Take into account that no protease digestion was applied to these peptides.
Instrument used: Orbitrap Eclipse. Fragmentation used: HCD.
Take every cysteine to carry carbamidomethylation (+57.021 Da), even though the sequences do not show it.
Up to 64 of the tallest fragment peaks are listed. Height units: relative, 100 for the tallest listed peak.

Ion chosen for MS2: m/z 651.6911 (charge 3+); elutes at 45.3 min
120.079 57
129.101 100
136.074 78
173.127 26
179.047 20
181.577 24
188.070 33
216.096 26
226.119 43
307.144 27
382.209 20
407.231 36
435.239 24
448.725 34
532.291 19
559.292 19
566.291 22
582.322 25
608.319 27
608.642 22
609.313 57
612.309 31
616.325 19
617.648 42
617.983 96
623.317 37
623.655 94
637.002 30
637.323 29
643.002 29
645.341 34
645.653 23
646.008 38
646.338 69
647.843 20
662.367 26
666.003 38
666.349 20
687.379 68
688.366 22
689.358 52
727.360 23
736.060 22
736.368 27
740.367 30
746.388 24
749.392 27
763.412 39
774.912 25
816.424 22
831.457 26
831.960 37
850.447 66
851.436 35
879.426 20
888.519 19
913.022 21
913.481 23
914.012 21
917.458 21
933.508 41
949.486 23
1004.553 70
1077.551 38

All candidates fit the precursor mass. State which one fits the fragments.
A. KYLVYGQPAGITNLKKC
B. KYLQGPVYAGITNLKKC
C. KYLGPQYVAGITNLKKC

Choice C (KYLGPQYVAGITNLKKC).

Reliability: 99%
Fragment ions: [(136.074, "immonium Y"), (179.047, "y(1)"), (307.144, "y(2)"), (382.209, "y(6)(2+)"), (435.239, "y(3)"), (645.341, "y(5)-NH3"), (646.008, "parent-NH3(3+)"), (646.338, "parent-NH3(3+) isotope"), (662.367, "y(5)"), (687.379, "b(6)"), (689.358, "y(12)-NH3(2+)"), (746.388, "y(13)(2+)"), (763.412, "y(6)"), (774.912, "y(14)(2+)"), (831.457, "y(15)(2+)"), (831.960, "y(15)(2+) isotope"), (850.447, "b(7)"), (933.508, "y(8)"), (1004.553, "y(9)")]